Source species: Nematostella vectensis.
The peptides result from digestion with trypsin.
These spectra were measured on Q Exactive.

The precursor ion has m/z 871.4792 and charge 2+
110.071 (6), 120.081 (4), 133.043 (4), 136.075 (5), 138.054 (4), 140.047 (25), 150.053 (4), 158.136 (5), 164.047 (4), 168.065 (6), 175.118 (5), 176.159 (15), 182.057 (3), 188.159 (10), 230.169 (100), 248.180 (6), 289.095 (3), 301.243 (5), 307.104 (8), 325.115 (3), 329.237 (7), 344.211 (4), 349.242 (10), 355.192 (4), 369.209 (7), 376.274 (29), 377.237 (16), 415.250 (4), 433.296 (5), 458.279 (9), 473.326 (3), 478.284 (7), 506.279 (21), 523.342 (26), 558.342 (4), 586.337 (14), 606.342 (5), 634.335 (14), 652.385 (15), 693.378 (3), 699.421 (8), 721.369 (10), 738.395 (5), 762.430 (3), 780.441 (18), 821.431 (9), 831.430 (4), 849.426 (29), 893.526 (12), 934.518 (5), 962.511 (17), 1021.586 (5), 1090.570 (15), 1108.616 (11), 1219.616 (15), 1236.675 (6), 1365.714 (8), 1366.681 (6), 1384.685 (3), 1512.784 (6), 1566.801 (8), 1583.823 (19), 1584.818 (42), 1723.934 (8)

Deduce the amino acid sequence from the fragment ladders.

The neutral mass of the precursor (m/z 871.4792, 2+) is 1740.944 Da.

For the y series, read from the C-terminus and start from water plus a proton (19.018):
y1 376.274: +357.256 = K(+229.16)
y2 523.342: +147.068 = F
y3 652.385: +129.043 = E
y4 780.441: +128.056 = Q
y5 893.526: +113.085 = L/I
y6 1021.586: +128.060 = Q
y7 1108.616: +87.030 = S
y8 1236.675: +128.059 = Q
y9 1365.714: +129.039 = E
Gap between the last y ion and the whole peptide (MH+): 376.24 = F with the terminal +229.16

Stepping through the b ions from the N-terminus, beginning from a proton (1.007):
b1 377.237: +376.230 = F with the terminal +229.16
b2 506.279: +129.042 = E
b3 634.335: +128.056 = Q
b4 721.369: +87.034 = S
b5 849.426: +128.057 = Q
b6 962.511: +113.085 = L/I
b7 1090.570: +128.059 = Q
b8 1219.616: +129.046 = E
b9 1366.681: +147.065 = F
Step from the final b ion to the whole peptide (MH+ - H2O): 357.26 = K(+229.16)

The match is (tmt)-FEQSQIQEFK(tmt) (calculated mass 1740.945 Da). Note that the steps do not separate L from I.

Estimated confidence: near certain
Ions assigned: {"immonium F": 120.08, "cleaved tag": 230.17, "a1": 349.24, "y1": 376.27, "b1": 377.24, "a2": 478.28, "b2": 506.28, "y2": 523.34, "a3": 606.34, "b3": 634.34, "y3": 652.39, "a4": 693.38, "b4": 721.37, "y4-H2O": 762.43, "y4": 780.44, "a5": 821.43, "b5": 849.43, "y5": 893.53, "a6": 934.52, "b6": 962.51, "y6": 1021.59, "b7": 1090.57, "y7": 1108.62, "b8": 1219.62, "y8": 1236.68, "y9": 1365.71, "b9": 1366.68}